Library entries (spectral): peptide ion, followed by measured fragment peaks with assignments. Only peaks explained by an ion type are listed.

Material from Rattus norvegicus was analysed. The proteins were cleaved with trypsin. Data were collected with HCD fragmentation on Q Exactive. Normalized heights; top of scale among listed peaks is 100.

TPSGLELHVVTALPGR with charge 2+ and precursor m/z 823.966
[155.082:19] "internal PG"; [171.114:30] "a2"; [175.120:48] "y1"; [181.098:14] "b2-18"; [199.109:29] "b2"; [312.167:16] "y3-17"
[329.191:84] "y3"; [442.276:17] "y4"; [456.247:22] "b5"; [585.290:28] "b6"; [614.364:44] "y6"; [713.429:71] "y7"
[812.498:57] "y8"; [835.429:30] "b8"; [949.561:100] "y9"; [1062.636:35] "y10"; [1191.676:33] "y11"; [1318.728:23] "b13"
[1448.823:24] "y14"
Probability correct: 99%

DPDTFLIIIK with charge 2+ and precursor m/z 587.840
[147.113:71] "y1"; [185.092:100] "a2"; [199.181:29] "internal LI-28"; [213.089:66] "b2"; [227.178:17] "internal LI"; [249.123:12] "internal TF"
[260.198:45] "y2"; [310.105:12] "b3-18"; [328.115:43] "b3"; [340.262:12] "internal LII"; [346.139:14] "internal DTF-18"; [364.149:14] "internal DTF"
[373.281:49] "y3"; [374.247:12] "internal FLI"; [475.296:17] "internal TFLI"; [477.236:19] "internal DTFL"; [486.366:23] "y4"; [599.447:37] "y5"
[689.311:17] "b6"; [746.514:32] "y6"; [847.563:38] "y7"; [962.596:28] "y8"
Probability correct: 99%

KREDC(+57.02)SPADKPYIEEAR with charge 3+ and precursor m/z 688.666
[175.119:9] "y1"; [233.129:7] "internal PY-28"; [244.130:12] "internal DK"; [246.156:18] "y2"; [261.125:6] "internal PY"; [284.124:7] "internal PAD"
[412.220:5] "internal PADK"; [504.240:8] "y4"; [529.274:12] "b4"; [617.325:10] "y5"; [758.329:9] "b6-18"; [776.337:6] "b6"
[780.388:15] "y6"; [877.440:100] "y7"; [944.421:10] "b8"; [1005.534:5] "y8"; [1059.447:28] "b9"; [1120.554:6] "y9"
[1187.547:9] "b10"
Probability correct: 99%

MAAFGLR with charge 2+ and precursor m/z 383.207
[158.092:7] "y1-17"; [175.119:38] "y1"; [246.127:9] "a3"; [274.122:15] "b3"; [345.225:24] "y3"; [475.270:5] "y4-17"
[492.292:100] "y4"
Probability correct: 95%

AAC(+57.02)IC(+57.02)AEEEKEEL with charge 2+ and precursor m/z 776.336
[143.082:11] "b2"; [232.075:14] "internal AC(+57.02)"; [241.082:8] "internal EE-18"; [243.134:18] "y2-18"; [246.127:40] "internal C(+57.02)I-28"; [259.092:11] "internal EE"
[274.122:17] "internal C(+57.02)I"; [275.117:13] "a3"; [303.112:100] "b3"; [361.117:8] "internal C(+57.02)AE"; [369.175:9] "internal EEK-18"; [387.188:9] "internal EEK"
[416.196:10] "b4"; [434.152:7] "internal C(+57.02)IC(+57.02)"; [490.159:7] "internal C(+57.02)AEE"; [518.280:19] "y4"; [905.406:11] "y7"; [976.441:17] "y8"
[1118.464:15] "y9-18"; [1136.476:44] "y9"; [1249.552:15] "y10"
Probability correct: 99%